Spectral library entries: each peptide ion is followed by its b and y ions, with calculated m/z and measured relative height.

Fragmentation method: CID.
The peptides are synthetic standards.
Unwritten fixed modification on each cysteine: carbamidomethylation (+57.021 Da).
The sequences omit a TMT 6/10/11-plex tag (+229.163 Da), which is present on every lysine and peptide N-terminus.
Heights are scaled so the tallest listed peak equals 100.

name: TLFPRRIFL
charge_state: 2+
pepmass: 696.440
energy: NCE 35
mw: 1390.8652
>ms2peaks
279.170, 2 [y2]
331.218, 6 [b1]
422.766, 2 [b5^2]
444.302, 9 [b2]
474.793, 1 [y7^2]
500.816, 13 [b6^2]
531.335, 4 [y8^2]
548.355, 15 [y4]
557.358, 6 [b7^2]
591.370, 19 [b3]
630.893, 100 [b8^2]
801.509, 8 [y6]
844.524, 7 [b5]
948.578, 5 [y7]
1061.662, 4 [y8]
$$$$

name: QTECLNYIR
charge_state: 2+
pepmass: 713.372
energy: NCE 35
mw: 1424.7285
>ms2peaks
288.203, 5 [y2]
358.229, 46 [b1]
451.266, 12 [y3]
459.276, 21 [b2]
565.309, 14 [y4]
588.319, 63 [b3]
678.393, 13 [y5]
748.350, 44 [b4]
838.424, 69 [y6]
861.434, 37 [b5]
967.467, 28 [y7]
975.477, 81 [b6]
1068.514, 100 [y8]
1138.540, 62 [b7]
1251.624, 56 [b8]
$$$$

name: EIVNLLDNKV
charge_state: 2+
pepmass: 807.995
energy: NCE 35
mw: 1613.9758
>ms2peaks
359.213, 30 [b1]
472.297, 37 [b2]
475.344, 11 [y2]
571.365, 31 [b3]
572.350, 11 [y8^2]
589.387, 100 [y3]
628.892, 1 [y9^2]
685.408, 34 [b4]
704.414, 25 [y4]
749.456, 93 [b9^2]
798.492, 40 [b5]
817.498, 24 [y5]
911.576, 22 [b6]
930.582, 19 [y6]
1026.603, 83 [b7]
1044.625, 35 [y7]
1140.646, 5 [b8]
1143.693, 29 [y8]
1256.778, 16 [y9]
$$$$